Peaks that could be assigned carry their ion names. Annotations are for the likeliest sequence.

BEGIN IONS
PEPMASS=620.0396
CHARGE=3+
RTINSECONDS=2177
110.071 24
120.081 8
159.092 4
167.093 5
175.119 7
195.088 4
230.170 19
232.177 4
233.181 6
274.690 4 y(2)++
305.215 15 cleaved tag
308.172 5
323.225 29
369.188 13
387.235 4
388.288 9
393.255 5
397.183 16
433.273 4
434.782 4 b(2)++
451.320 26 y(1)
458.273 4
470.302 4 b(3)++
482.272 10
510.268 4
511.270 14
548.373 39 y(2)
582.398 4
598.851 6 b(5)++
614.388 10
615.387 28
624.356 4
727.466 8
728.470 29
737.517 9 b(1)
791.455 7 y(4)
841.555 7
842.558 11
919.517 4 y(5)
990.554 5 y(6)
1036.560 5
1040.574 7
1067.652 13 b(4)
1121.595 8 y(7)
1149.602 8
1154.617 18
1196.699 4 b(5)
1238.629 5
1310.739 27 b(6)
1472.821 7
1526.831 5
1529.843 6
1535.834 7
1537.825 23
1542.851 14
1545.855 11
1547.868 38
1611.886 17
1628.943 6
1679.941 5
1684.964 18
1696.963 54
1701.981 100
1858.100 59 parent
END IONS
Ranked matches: {"(tmtpro)-K(tmtpro)MAQENPK(tmtpro)": 0.99}
Modifications: a TMTpro tag on the N-terminus, a TMTpro tag on K1 and a TMTpro tag on K8; Formula: C63[13C]21H143N15[15N]6O22S; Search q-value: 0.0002; Measured neutral mass: 1857.097 Da

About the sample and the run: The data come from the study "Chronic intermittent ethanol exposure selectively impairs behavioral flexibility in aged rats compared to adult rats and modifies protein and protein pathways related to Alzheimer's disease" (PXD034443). The biological source of the sample is Rattus norvegicus. The sample: material: hippocampus; time: young adult (8 weeks old at start); tmt mix: ethanol gavage and water gavage rats; fraction: 12. The enzyme used for digestion was trypsin. What were the spectra measured on? Q Exactive HF.